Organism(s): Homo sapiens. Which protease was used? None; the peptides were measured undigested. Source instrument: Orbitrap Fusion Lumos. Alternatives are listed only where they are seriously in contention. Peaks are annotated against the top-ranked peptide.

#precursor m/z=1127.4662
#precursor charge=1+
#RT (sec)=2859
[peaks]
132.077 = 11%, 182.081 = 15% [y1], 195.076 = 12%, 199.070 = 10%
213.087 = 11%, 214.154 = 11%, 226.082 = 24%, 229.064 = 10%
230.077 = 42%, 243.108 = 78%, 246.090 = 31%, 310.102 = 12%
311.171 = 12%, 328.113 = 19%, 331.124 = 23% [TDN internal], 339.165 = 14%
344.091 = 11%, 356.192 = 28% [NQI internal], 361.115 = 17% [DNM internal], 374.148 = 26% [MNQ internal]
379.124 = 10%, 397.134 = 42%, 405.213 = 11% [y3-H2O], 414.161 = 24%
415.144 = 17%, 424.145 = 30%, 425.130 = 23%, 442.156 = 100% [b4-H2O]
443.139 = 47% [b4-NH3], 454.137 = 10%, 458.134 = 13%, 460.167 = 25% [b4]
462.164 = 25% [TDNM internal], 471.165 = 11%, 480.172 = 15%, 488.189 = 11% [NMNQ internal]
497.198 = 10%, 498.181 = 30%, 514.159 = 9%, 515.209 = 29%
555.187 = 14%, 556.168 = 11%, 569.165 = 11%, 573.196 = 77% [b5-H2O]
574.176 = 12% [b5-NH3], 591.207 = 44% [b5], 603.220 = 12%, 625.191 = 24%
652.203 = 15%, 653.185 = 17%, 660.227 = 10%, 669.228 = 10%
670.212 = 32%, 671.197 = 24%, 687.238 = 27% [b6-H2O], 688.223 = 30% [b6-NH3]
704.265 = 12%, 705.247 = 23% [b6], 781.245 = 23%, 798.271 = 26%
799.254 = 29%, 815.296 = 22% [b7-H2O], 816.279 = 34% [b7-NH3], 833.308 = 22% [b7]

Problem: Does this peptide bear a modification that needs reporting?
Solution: None to report.

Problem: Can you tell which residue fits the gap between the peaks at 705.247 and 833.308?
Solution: The separation is 128.061, consistent with glutamine (Q) at residue mass 128.059.

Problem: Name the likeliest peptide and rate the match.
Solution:
1) ETDNMNQIY | 99%